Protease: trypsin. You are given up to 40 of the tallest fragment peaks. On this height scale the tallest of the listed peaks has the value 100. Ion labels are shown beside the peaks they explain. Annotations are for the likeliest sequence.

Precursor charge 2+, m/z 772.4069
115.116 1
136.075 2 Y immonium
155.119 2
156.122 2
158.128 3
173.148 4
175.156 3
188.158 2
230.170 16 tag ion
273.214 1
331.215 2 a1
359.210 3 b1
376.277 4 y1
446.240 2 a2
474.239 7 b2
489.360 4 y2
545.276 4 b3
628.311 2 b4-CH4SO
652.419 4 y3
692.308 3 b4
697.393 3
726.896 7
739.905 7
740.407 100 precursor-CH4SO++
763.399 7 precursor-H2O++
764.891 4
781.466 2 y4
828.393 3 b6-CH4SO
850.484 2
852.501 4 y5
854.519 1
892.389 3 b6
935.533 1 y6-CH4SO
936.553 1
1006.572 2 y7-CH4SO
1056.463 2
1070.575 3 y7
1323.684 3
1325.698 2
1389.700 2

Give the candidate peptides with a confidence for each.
{"[TMT6plex]-EDAM[Oxidation]AEYIK[TMT6plex]": "firm"}

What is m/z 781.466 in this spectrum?
m/z 781.466 = y4; the last 4 residues (EYIK), charge 1+.

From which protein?
ACB domain-containing protein (HaLaN_03602, A0A699YHD3, Haematococcus lacustris), residues 11 to 19.

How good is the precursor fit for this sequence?
Computed m/z 772.4075, giving -0.8 ppm error.

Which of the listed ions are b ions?
b1, b2, b3, b4 and b6.